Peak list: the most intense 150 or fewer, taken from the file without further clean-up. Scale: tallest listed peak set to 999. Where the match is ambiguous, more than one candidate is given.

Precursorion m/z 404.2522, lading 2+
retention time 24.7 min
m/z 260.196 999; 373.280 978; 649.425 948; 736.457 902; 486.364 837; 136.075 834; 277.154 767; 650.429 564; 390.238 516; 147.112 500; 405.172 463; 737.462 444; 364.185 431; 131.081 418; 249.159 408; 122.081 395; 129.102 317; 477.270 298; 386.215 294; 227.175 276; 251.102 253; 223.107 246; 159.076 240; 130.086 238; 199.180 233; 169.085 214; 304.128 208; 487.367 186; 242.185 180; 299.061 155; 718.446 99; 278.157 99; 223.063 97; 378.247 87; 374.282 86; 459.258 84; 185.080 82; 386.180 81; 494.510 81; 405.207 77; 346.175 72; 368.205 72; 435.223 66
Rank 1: ASYIILK, probability 99%
PTMs: none
Calculated mass: 806.4902 Da
Error: -0.4 ppm
Explained intensity: 85%
Backbone bonds with an ion: 6 of 6
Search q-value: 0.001
From protein: Eukaryotic translation initiation factor 2 alpha subunit (SS50377_11376, V6LW02)
Neutral mass: 806.490 Da
Order taken from the database: none
Explained peaks:
260.196	y(2)
373.280	y(3)
649.425	y(5)
736.457	y(6)
486.364	y(4)
136.075	Imm-Y
277.154	int YI
650.429	y(5) 13C
390.238	int YII
147.112	y(1)
737.462	y(6) 13C
364.185	int SYI
131.081	a(2)
249.159	int YI-CO
129.102	y(1)-H2O
477.270	int SYII
227.175	int II
251.102	int SY
223.107	int SY-CO
159.076	b(2)
130.086	y(1)-NH3
199.180	int II-CO
304.128	b(3)-H2O
487.367	y(4) 13C
242.185	y(2)-H2O
718.446	y(6)-H2O
278.157	int YI 13C
374.282	y(3) 13C
346.175	int SYI-H2O
435.223	b(4)

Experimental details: The biological source of the sample is Spironucleus salmonicida. The sample: extract: native anti-HA co-immunoprecipitation eluate. Protein cleavage by trypsin. The instrument in this experiment was Orbitrap Fusion Lumos.